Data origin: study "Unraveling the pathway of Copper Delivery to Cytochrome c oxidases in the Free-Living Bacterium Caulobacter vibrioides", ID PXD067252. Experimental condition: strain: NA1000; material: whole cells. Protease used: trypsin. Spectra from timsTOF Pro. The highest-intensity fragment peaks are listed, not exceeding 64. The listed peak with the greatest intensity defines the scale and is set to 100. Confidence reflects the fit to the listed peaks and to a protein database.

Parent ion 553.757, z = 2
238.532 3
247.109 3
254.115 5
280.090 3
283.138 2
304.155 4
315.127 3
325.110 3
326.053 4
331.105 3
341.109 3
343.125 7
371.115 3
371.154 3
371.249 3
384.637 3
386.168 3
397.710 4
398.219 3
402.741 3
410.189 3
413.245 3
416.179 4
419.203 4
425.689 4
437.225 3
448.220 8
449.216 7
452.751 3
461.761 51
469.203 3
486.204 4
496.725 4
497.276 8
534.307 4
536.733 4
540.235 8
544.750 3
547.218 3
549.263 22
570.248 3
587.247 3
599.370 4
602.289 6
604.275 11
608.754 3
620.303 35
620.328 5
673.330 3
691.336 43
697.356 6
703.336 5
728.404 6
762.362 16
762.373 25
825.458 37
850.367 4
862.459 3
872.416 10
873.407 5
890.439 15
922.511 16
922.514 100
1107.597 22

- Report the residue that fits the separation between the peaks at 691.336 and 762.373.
  Peak-to-peak difference 71.037; matches alanine (A), residue mass 71.037.

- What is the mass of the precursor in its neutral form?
  By the relation M = (m/z − 1.00728) × 2, M is 1105.499 Da.

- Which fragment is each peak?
  int(DQAA) = 386.168 | b4 = 416.179 | y4 = 448.220 | b5-18 = 469.203 | b6-18 = 540.235 | p-18^2+ = 544.750 | y5 = 549.263 | y6-18 = 602.289 | y6 = 620.303 | y7-18 = 673.330 | y7 = 691.336 | y8 = 762.373 | y9-18 = 872.416 | y9-17 = 873.407 | y9 = 890.439

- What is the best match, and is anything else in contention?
  * TDQAAATSADR | near certain, 99%
Likely co-fragmented peptide: NAPPEQARPK/2 at m/z 554.30, with b3 = 283.138 | y6 = 728.404 | y7 = 825.458 | y8 = 922.511